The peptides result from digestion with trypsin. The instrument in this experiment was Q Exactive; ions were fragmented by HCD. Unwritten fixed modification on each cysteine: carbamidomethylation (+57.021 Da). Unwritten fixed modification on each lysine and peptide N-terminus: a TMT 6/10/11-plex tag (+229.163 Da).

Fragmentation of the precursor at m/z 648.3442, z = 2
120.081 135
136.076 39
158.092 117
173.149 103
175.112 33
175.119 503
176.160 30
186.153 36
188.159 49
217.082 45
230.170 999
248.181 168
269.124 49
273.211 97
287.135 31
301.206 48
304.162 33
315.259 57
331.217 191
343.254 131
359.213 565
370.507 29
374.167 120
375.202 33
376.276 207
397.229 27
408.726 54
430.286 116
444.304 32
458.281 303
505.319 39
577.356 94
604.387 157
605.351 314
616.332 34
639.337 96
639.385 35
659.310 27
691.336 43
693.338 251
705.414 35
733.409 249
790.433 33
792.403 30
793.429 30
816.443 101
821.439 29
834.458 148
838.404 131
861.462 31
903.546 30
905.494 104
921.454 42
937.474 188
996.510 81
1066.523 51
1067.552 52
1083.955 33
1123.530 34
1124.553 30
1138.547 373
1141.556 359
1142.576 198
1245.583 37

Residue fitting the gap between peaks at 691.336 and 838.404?
The difference is 147.068, which corresponds to phenylalanine (F), residue mass 147.068.

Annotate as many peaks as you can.
175.119 (y1 +R) | 304.162 (y2 +E) | 691.336 (y6) | 838.404 (y7 +F) | 937.474 (y8 +V) | 359.213 (b1 +E) | 458.281 (b2 +V) | 605.351 (b3 +F) | 733.409 (b4 +Q) | 834.458 (b5 +T) | 905.494 (b6 +A) | 158.092 (y1-NH3) | 287.135 (y2-NH3) | 374.167 (y3-NH3) | 816.443 (b5-H2O) | 331.217 (a1) | 430.286 (a2) | 577.356 (a3) | 705.414 (a4) | 639.337 (p-H2O^2+) | 217.082 (internal SE) | 375.202 (internal VFQ) | 120.081 (Imm-F) | 230.170 (tag ion)

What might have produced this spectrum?
EVFQTASER 0.99

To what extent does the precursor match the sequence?
The theoretical value, m/z 648.3433, yields a relative error of +1.4 ppm.

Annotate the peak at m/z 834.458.
m/z: 834.458 | Ion: b5 | Description: the first 5 residues (EVFQT), charge 1+

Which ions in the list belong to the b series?
b1, b2, b3, b4, b5 and b6.

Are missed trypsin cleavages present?
Zero missed sites.